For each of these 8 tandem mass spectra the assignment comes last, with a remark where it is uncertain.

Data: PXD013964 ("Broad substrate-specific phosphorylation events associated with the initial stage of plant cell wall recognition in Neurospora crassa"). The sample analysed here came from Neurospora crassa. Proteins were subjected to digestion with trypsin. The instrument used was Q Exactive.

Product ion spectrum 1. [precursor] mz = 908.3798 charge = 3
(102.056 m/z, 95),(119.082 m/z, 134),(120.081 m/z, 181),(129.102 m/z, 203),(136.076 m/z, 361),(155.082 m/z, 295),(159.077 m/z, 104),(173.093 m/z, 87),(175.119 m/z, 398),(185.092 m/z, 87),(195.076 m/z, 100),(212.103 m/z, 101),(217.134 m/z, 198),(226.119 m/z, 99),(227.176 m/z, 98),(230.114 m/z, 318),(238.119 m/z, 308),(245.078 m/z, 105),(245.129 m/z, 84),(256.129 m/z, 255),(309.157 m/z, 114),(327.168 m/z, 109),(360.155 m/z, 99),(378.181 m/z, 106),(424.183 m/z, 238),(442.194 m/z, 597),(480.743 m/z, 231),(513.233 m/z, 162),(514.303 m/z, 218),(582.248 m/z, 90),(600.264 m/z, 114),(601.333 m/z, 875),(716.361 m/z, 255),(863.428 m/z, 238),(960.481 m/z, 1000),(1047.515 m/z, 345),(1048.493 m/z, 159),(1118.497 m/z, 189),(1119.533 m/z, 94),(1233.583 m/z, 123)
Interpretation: TQTEATSDS[+79.9663]YPGTADASPFDSPLER (speculative); or TQT[+79.9663]EATSDSYPGTADASPFDSPLER (speculative); or TQTEATS[+79.9663]DSYPGTADASPFDSPLER (speculative); or TQTEATSDSYPGT[+79.9663]ADASPFDSPLER (speculative)
Same sequence; the site is what is uncertain.
Peak labels (best match):
(102.056 m/z, 95) <imm(E)>,(119.082 m/z, 134) <?>,(120.081 m/z, 181) <imm(F)>,(129.102 m/z, 203) <?>,(136.076 m/z, 361) <imm(Y)>,(155.082 m/z, 295) <int. PG>,(159.077 m/z, 104) <int. GT>,(173.093 m/z, 87) <int. AT>,(175.119 m/z, 398) <y1>,(185.092 m/z, 87) <int. SP>,(195.076 m/z, 100) <?>,(212.103 m/z, 101) <b2-18>,(217.134 m/z, 198) <int. PF-28>,(226.119 m/z, 99) <?>,(227.176 m/z, 98) <?>,(230.114 m/z, 318) <b2>,(238.119 m/z, 308) <int. PGT-18>,(245.078 m/z, 105) <?>,(245.129 m/z, 84) <int. PF>,(256.129 m/z, 255) <int. PGT>,(309.157 m/z, 114) <?>,(327.168 m/z, 109) <int. PGTA>,(360.155 m/z, 99) <int. PFD>,(378.181 m/z, 106) <?>,(424.183 m/z, 238) <?>,(442.194 m/z, 597) <b4-18>,(480.743 m/z, 231) <y8(2+)>,(513.233 m/z, 162) <b5-18>,(514.303 m/z, 218) <y4>,(582.248 m/z, 90) <?>,(600.264 m/z, 114) <?>,(601.333 m/z, 875) <y5>,(716.361 m/z, 255) <y6>,(863.428 m/z, 238) <y7>,(960.481 m/z, 1000) <y8>,(1047.515 m/z, 345) <y9>,(1048.493 m/z, 159) <?>,(1118.497 m/z, 189) <?>,(1119.533 m/z, 94) <?>,(1233.583 m/z, 123) <y11>

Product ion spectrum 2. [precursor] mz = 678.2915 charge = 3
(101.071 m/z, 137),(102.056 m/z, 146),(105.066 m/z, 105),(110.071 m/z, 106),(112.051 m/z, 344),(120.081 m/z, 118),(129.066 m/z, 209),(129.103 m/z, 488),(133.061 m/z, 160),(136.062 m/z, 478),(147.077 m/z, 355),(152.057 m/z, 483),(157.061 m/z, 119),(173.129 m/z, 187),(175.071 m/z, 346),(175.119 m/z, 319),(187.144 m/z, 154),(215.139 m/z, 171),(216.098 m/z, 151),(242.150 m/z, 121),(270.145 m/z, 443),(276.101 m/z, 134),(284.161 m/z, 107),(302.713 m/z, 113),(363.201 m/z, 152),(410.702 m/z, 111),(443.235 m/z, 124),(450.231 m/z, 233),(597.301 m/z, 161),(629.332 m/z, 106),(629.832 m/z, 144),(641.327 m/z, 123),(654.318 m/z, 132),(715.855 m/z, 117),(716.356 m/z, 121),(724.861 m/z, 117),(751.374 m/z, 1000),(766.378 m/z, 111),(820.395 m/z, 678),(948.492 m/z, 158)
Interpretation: SSLTS[+79.9663]GSSSIKS[+79.9663]PGFSTSR (speculative); or SSLTSGSS[+79.9663]SIKS[+79.9663]PGFSTSR (speculative); or SSLTSGS[+79.9663]SSIKS[+79.9663]PGFSTSR (speculative); or SSLT[+79.9663]SGSSSIKS[+79.9663]PGFSTSR (speculative)
Same sequence; the site is what is uncertain.
Peak labels (best match):
(101.071 m/z, 137) <?>,(102.056 m/z, 146) <?>,(105.066 m/z, 105) <?>,(110.071 m/z, 106) <?>,(112.051 m/z, 344) <?>,(120.081 m/z, 118) <imm(F)>,(129.066 m/z, 209) <?>,(129.103 m/z, 488) <?>,(133.061 m/z, 160) <?>,(136.062 m/z, 478) <?>,(147.077 m/z, 355) <a2>,(152.057 m/z, 483) <?>,(157.061 m/z, 119) <b2-18>,(173.129 m/z, 187) <?>,(175.071 m/z, 346) <b2>,(175.119 m/z, 319) <y1>,(187.144 m/z, 154) <int. LT-28>,(215.139 m/z, 171) <int. LT>,(216.098 m/z, 151) <?>,(242.150 m/z, 121) <?>,(270.145 m/z, 443) <b3-18>,(276.101 m/z, 134) <?>,(284.161 m/z, 107) <?>,(302.713 m/z, 113) <?>,(363.201 m/z, 152) <y3>,(410.702 m/z, 111) <y8-98(2+)>,(443.235 m/z, 124) <?>,(450.231 m/z, 233) <y4>,(597.301 m/z, 161) <y5>,(629.332 m/z, 106) <?>,(629.832 m/z, 144) <?>,(641.327 m/z, 123) <?>,(654.318 m/z, 132) <y6>,(715.855 m/z, 117) <?>,(716.356 m/z, 121) <?>,(724.861 m/z, 117) <?>,(751.374 m/z, 1000) <y7>,(766.378 m/z, 111) <?>,(820.395 m/z, 678) <y8-98>,(948.492 m/z, 158) <y9-98>

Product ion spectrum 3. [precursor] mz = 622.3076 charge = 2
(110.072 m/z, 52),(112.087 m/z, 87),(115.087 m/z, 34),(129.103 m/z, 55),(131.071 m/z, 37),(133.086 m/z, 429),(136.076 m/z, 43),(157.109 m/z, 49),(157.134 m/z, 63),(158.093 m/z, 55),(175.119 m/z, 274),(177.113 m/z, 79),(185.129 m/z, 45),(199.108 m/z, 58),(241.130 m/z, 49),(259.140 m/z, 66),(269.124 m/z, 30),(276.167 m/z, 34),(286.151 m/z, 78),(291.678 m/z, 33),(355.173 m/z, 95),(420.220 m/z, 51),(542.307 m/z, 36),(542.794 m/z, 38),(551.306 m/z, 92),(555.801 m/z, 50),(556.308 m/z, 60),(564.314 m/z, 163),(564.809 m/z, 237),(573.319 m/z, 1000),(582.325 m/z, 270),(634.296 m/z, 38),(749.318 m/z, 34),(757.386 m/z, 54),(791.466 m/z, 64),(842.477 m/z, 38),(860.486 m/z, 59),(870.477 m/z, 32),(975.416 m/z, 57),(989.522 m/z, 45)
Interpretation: RES[+79.9663]TTSLITR (good)
Peak labels:
(110.072 m/z, 52) <?>,(112.087 m/z, 87) <imm(R-17)>,(115.087 m/z, 34) <?>,(129.103 m/z, 55) <?>,(131.071 m/z, 37) <?>,(133.086 m/z, 429) <?>,(136.076 m/z, 43) <?>,(157.109 m/z, 49) <y1-18>,(157.134 m/z, 63) <?>,(158.093 m/z, 55) <y1-17>,(175.119 m/z, 274) <y1>,(177.113 m/z, 79) <?>,(185.129 m/z, 45) <?>,(199.108 m/z, 58) <?>,(241.130 m/z, 49) <?>,(259.140 m/z, 66) <y2-17>,(269.124 m/z, 30) <b2-17>,(276.167 m/z, 34) <y2>,(286.151 m/z, 78) <b2>,(291.678 m/z, 33) <?>,(355.173 m/z, 95) <b3-98>,(420.220 m/z, 51) <?>,(542.307 m/z, 36) <?>,(542.794 m/z, 38) <?>,(551.306 m/z, 92) <?>,(555.801 m/z, 50) <?>,(556.308 m/z, 60) <?>,(564.314 m/z, 163) <?>,(564.809 m/z, 237) <?>,(573.319 m/z, 1000) <precursor-98(2+)>,(582.325 m/z, 270) <?>,(634.296 m/z, 38) <?>,(749.318 m/z, 34) <?>,(757.386 m/z, 54) <b7-98>,(791.466 m/z, 64) <y7>,(842.477 m/z, 38) <?>,(860.486 m/z, 59) <y8-98>,(870.477 m/z, 32) <b8-98>,(975.416 m/z, 57) <?>,(989.522 m/z, 45) <y9-98>

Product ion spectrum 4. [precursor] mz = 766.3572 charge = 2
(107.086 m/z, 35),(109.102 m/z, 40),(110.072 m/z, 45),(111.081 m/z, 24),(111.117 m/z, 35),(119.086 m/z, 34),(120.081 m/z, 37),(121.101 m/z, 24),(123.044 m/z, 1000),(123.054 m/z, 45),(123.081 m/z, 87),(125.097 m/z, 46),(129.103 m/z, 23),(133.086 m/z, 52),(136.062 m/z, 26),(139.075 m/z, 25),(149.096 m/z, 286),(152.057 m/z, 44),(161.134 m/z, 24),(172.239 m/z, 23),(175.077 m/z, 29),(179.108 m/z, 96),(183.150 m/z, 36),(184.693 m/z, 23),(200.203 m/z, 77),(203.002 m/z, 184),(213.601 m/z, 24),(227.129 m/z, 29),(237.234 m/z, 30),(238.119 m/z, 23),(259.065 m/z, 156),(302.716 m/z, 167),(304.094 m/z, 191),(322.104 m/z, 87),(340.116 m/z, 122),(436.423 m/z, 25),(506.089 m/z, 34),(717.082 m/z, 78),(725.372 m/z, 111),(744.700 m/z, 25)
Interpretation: no peptide assigned

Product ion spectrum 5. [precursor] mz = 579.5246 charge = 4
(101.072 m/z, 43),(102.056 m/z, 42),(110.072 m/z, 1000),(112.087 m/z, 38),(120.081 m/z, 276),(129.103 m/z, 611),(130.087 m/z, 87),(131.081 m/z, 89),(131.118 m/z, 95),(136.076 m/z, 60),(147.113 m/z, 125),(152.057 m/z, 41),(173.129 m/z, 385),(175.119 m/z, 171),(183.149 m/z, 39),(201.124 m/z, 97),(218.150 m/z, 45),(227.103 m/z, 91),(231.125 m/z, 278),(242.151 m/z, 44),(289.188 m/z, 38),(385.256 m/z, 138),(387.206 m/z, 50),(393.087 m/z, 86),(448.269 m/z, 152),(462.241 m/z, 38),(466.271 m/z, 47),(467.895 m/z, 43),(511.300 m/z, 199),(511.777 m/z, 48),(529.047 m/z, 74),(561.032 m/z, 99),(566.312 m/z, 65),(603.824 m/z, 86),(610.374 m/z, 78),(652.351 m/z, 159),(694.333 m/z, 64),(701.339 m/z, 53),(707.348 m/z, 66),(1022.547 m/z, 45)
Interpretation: unidentified

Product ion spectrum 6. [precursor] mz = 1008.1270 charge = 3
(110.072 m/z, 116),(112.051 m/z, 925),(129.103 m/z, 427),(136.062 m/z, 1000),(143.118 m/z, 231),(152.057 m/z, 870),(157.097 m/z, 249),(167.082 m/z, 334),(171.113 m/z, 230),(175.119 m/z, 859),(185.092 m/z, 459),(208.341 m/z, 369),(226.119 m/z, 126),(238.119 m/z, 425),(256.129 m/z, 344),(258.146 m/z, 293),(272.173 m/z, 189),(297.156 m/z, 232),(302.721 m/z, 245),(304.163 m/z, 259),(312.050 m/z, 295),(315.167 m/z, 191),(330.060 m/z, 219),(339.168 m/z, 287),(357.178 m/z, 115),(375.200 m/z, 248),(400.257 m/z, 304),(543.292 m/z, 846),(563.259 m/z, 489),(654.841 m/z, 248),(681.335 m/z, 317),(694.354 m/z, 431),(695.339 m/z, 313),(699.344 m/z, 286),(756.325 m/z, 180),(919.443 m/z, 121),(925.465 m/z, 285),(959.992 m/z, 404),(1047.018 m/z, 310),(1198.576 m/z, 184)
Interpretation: none found

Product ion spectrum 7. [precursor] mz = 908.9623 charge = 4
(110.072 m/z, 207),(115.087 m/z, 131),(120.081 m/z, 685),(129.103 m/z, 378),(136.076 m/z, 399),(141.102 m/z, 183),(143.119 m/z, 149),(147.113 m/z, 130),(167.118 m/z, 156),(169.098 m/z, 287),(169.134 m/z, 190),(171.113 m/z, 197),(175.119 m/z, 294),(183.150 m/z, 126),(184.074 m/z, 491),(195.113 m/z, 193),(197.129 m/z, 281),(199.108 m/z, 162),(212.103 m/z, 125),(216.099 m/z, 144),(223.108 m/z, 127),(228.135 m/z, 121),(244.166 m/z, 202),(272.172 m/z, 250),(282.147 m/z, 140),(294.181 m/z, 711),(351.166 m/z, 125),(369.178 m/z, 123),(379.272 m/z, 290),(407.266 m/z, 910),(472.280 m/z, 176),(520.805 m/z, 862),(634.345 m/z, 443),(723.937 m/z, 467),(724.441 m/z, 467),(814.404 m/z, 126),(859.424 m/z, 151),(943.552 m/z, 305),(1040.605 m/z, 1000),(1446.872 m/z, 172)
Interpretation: unknown

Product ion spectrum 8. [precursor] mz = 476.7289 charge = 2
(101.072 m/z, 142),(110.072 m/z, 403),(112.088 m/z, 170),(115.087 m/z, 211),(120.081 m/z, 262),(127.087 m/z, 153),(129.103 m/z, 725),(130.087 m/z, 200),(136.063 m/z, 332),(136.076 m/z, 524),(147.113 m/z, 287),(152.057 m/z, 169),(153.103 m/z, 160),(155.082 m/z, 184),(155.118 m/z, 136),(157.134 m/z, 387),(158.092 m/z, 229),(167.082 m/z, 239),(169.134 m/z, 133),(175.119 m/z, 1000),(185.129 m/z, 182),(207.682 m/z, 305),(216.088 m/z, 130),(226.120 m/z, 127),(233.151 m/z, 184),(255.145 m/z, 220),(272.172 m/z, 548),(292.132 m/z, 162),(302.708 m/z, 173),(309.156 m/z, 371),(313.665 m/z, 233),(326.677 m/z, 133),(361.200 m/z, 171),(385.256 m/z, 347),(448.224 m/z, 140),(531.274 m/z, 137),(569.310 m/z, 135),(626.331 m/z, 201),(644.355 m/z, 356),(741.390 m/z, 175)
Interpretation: IATS[+79.9663]DIPR (fair); or IAT[+79.9663]SDIPR (speculative)
Same sequence; the site is what is uncertain.
Peak labels (best match):
(101.072 m/z, 142) <?>,(110.072 m/z, 403) <?>,(112.088 m/z, 170) <imm(R-17)>,(115.087 m/z, 211) <?>,(120.081 m/z, 262) <?>,(127.087 m/z, 153) <?>,(129.103 m/z, 725) <?>,(130.087 m/z, 200) <?>,(136.063 m/z, 332) <?>,(136.076 m/z, 524) <?>,(147.113 m/z, 287) <?>,(152.057 m/z, 169) <?>,(153.103 m/z, 160) <?>,(155.082 m/z, 184) <?>,(155.118 m/z, 136) <?>,(157.134 m/z, 387) <a2>,(158.092 m/z, 229) <y1-17>,(167.082 m/z, 239) <?>,(169.134 m/z, 133) <?>,(175.119 m/z, 1000) <y1>,(185.129 m/z, 182) <b2>,(207.682 m/z, 305) <?>,(216.088 m/z, 130) <?>,(226.120 m/z, 127) <?>,(233.151 m/z, 184) <?>,(255.145 m/z, 220) <y2-17>,(272.172 m/z, 548) <y2>,(292.132 m/z, 162) <?>,(302.708 m/z, 173) <?>,(309.156 m/z, 371) <?>,(313.665 m/z, 233) <?>,(326.677 m/z, 133) <?>,(361.200 m/z, 171) <?>,(385.256 m/z, 347) <y3>,(448.224 m/z, 140) <?>,(531.274 m/z, 137) <?>,(569.310 m/z, 135) <y5-98>,(626.331 m/z, 201) <?>,(644.355 m/z, 356) <?>,(741.390 m/z, 175) <y7-98>